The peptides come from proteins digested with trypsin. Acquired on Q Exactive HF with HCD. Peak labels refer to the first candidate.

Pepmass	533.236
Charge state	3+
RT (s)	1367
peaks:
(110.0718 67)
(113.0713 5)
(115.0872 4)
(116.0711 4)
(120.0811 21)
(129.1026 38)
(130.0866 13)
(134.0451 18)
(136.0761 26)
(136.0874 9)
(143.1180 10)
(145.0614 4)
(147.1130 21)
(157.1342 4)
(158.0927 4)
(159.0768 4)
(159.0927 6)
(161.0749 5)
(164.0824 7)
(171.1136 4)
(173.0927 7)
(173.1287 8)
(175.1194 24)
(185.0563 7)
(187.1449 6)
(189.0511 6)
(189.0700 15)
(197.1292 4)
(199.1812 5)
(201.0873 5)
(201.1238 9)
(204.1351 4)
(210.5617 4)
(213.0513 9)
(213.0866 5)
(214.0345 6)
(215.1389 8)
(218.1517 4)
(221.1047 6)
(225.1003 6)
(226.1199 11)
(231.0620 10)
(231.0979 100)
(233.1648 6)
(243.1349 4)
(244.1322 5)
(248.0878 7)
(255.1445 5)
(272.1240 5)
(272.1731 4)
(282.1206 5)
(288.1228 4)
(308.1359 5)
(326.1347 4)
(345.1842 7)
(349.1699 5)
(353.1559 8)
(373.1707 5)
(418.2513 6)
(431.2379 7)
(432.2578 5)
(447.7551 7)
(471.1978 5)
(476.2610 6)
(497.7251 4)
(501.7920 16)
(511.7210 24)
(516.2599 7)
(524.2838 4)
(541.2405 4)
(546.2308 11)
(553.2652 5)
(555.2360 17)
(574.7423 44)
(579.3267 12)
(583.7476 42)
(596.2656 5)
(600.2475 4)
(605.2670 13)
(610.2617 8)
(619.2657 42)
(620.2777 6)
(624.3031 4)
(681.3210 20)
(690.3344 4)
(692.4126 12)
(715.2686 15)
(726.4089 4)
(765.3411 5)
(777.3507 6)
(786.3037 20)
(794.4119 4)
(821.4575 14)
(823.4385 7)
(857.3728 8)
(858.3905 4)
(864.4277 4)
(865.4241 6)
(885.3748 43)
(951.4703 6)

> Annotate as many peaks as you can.
y1 134.0451
y2 248.0878
b1 164.0824
b2 221.1047
b3 308.1359
b4 471.1978
b5 600.2475
b6 715.2686
b7 786.3037
b8 885.3748
b9++ 511.7210
b10++ 555.2360
b11++ 583.7476
b12++ 619.2657
y2-NH3 231.0620
y9-H2O 865.4241
b10-H2O++ 546.2308
b11-H2O++ 574.7423
b12-H2O++ 610.2617
a1 136.0874
int. HSG 282.1206
int. HSGA 353.1559
imm H 110.0718
imm Y 136.0761

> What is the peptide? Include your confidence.
[Delta:H(2)C(2)]-HGSYEDAVHSGALND (confidence 85%)

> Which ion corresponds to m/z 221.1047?
Ion b2 is the peak at m/z 221.1047: the first 2 residues (HG), charge 1+.

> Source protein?
T-complex protein 1 subunit alpha (TCP1, P17987), residues 542 to 556.

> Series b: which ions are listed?
b1, b2, b3, b4, b5, b6, b7, b8, b9, b10, b11 and b12.

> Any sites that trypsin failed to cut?
Zero missed sites.